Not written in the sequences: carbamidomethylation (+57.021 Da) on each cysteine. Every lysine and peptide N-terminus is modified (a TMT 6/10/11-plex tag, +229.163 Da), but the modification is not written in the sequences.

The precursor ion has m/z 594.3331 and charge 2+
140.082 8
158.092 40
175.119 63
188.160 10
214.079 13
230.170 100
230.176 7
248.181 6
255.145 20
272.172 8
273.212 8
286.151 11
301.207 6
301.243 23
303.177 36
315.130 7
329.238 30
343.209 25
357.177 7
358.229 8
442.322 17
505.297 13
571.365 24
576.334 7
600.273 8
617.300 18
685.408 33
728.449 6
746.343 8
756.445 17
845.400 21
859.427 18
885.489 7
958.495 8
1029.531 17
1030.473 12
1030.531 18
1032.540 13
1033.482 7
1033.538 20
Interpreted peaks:
175.119 y1+
303.177 y3+
617.300 y6+
746.343 y7+
859.427 y8+
329.238 b1+
442.322 b2+
571.365 b3+
685.408 b4+
756.445 b5+
885.489 b6+
158.092 y1-NH3+
286.151 y3-NH3+
600.273 y6-NH3+
301.243 a1+
728.449 a5+
315.130 internal ENA
357.177 internal LEN
230.170 cleaved tag
Rank 1: VLENAEGAR
Estimated confidence: secure
Other candidates: none in contention
Mods: only the fixed ones | Formula: C47[13C]4H87N14[15N]O17 | Calculated mass: 1186.6509 Da | Precursor error: +0.6 ppm | Intensity explained: 65% | Backbone bonds with an ion: 7 of 8 | Protein: Stress-70 protein, mitochondrial (Hspa9, P38647) | Organism: Mus musculus | Neutral mass: 1186.652 Da | Order not fixed by the main ion series: G7-A8

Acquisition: Sample origin: Mus musculus. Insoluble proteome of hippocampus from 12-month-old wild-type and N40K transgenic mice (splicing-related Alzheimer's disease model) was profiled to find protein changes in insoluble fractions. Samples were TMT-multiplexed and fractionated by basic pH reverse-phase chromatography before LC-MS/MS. The sample: run type: fraction series; material: hippocampus; time: 12 months of age; extract: RIPA-insoluble fraction (8 M urea, 2% SDS); tmt mix: wild type and N40K transgenic; fraction: 30. The protein sample was treated with trypsin for digestion. Acquired on Q Exactive HF with HCD.